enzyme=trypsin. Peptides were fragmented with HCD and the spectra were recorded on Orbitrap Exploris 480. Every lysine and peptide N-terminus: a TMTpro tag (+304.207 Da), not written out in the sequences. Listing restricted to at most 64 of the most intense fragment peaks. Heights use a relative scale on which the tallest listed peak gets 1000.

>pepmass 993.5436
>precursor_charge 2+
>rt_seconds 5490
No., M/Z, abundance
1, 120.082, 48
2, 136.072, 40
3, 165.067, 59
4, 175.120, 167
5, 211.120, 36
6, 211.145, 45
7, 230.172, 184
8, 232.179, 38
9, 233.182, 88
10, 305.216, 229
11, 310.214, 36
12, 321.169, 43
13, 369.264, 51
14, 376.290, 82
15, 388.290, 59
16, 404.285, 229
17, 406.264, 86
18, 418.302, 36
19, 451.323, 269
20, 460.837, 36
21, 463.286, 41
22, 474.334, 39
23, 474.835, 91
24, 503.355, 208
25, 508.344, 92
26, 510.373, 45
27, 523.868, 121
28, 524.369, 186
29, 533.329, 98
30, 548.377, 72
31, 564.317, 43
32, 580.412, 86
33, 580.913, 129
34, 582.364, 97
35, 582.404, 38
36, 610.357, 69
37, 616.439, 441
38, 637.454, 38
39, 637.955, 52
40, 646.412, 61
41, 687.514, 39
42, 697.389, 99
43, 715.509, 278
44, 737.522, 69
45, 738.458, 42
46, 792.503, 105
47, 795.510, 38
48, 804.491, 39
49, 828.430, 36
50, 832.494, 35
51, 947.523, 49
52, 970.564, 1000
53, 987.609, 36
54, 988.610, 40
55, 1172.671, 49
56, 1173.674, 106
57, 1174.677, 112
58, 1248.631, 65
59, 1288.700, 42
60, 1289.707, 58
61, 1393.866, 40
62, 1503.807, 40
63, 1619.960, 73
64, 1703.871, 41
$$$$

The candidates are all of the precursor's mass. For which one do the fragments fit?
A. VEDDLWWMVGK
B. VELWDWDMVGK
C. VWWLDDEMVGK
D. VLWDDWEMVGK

The answer is B, VELWDWDMVGK. Counting the matched b and y ions gives 6 for A, 9 for B, 5 for C and 5 for D.

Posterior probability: 0.99
Peak assignments: 451.323 (y1+), 404.285 (b1+), 305.216 (cleaved tag), 533.329 (b2+), 508.344 (y2+), 376.290 (a1+), 1248.631 (b7+), 646.412 (b3+), 947.523 (b5+), 738.458 (y4+), 832.494 (b4+)